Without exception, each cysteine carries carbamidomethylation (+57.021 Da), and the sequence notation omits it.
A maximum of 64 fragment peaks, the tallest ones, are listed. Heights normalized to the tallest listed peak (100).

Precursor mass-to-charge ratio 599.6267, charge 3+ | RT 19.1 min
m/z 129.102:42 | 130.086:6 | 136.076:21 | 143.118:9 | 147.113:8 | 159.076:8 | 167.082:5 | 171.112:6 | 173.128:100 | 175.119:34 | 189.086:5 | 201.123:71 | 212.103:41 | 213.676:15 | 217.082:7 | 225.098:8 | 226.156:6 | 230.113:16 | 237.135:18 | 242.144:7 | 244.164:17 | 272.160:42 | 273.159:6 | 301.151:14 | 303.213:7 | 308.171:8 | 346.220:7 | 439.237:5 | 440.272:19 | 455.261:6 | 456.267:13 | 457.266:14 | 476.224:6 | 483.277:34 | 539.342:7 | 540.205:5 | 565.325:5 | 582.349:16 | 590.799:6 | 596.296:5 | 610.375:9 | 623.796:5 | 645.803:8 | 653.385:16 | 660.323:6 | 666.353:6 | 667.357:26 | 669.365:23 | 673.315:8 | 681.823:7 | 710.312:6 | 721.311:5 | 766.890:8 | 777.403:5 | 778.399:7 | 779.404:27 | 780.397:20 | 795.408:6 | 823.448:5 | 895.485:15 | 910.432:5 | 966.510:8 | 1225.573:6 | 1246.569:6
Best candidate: TVAVHSEADSM[Oxidation]AVHK[Carbamyl]R (prob. 90%)
Calculated mass: 1795.8635 Da
Precursor error: -2.9 ppm
Intensity explained: 40%
From protein: Propionyl-CoA carboxylase alpha chain, mitochondrial (DPMN_138067, A0A9D4JEA1)
Position in protein: 60-75
Organism: Dreissena polymorpha
Observed mass: 1795.858 Da
Peak annotations:
175.119	y1
346.220	y2
483.277	y3
242.144	y3^2
582.349	y4
653.385	y5
201.123	b2
272.160	b3
795.408	b8
910.432	b9
565.325	y4-NH3
173.128	a2
244.164	a3
308.171	internal AVH

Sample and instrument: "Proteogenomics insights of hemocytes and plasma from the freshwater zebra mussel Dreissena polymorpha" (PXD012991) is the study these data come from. The sample originates from Dreissena polymorpha. Digestion was done with trypsin. Data were collected on Q Exactive.